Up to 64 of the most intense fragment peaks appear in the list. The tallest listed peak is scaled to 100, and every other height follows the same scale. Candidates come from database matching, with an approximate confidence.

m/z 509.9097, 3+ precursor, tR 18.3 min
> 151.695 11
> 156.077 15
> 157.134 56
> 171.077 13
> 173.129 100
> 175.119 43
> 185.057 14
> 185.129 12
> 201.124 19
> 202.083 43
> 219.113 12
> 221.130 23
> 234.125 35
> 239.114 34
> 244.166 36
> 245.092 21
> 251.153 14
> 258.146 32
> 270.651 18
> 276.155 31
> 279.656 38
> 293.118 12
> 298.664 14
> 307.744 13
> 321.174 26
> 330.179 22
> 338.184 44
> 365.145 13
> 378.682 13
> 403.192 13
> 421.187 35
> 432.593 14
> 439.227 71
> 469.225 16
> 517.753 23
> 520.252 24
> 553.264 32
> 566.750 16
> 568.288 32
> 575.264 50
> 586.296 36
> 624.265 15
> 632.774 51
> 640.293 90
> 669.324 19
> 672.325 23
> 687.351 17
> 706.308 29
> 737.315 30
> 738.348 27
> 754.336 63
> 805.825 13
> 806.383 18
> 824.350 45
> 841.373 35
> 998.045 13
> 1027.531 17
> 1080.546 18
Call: SLHTFTSNSNYEK
Estimated probability: 0.99
Modified residues: none | Molecular formula: C66H98N18O24 | Explained intensity: 50% | Cleavages seen: 9 of 12 | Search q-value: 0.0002 | Order taken from the database: S1-L2, N10-Y11, E12-K13
Marked peaks:
m/z 173.129: a2+
m/z 201.124: b2+
m/z 202.083: SN internal
m/z 239.114: HT internal
m/z 258.146: y2-H2O+
m/z 276.155: y2+
m/z 338.184: b3+
m/z 365.145: SNY internal
m/z 378.682: b7-H2O++
m/z 421.187: y7++
m/z 439.227: b4+
m/z 553.264: y4+
m/z 568.288: b5-H2O+
m/z 586.296: b5+
m/z 640.293: y5+
m/z 669.324: b6-H2O+
m/z 687.351: b6+
m/z 737.315: y6-NH3+
m/z 754.336: y6+
m/z 824.350: y7-NH3+
m/z 841.373: y7+

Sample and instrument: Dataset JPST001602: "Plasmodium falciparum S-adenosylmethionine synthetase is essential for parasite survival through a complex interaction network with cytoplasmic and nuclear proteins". Conditions of this sample: organism: Plasmodium falciparum; strain: NF54; extract: streptavidin pull-down of biotinylated proteins; method: nanoLC-MS/MS Orbitrap Exploris 480 DDA positive mode. Enzyme: trypsin. These are HCD spectra.